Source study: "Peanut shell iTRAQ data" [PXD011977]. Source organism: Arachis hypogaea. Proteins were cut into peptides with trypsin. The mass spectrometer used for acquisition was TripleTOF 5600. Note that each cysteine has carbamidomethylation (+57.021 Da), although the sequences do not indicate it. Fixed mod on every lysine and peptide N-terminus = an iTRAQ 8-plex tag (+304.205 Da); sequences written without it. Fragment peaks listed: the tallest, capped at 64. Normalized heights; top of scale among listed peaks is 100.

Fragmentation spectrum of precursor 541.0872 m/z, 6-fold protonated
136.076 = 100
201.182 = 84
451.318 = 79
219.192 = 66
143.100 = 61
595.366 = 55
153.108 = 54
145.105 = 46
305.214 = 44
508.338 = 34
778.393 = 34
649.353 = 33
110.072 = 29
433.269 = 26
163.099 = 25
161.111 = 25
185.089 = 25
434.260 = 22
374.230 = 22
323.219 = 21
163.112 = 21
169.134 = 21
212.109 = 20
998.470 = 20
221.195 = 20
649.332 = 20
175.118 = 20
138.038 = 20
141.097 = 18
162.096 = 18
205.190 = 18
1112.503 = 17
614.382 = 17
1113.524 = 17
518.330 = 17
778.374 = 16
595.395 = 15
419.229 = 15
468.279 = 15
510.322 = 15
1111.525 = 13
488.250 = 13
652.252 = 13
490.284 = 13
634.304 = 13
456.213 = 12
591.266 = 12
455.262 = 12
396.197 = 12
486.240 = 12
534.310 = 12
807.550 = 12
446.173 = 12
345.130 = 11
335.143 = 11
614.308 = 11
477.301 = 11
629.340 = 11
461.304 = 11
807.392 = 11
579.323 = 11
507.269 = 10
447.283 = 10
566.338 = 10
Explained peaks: 451.318 -> y1, 508.338 -> y2, 595.366 -> y3, 433.269 -> b1, 534.310 -> b2, 649.353 -> b3, 778.393 -> b4, 998.470 -> b6, 1112.503 -> b7, 136.076 -> immonium Y
Possible peptides: {"QTDEYGNPVQQGGGTTGYGTTTESGK": "90%"}
Modifications: only the fixed ones
Elemental formula: C122[13C]14H213N37[15N]2O52
Mass error: -25.8 ppm
Intensity explained: 27%
Cleavages seen: 9 of 25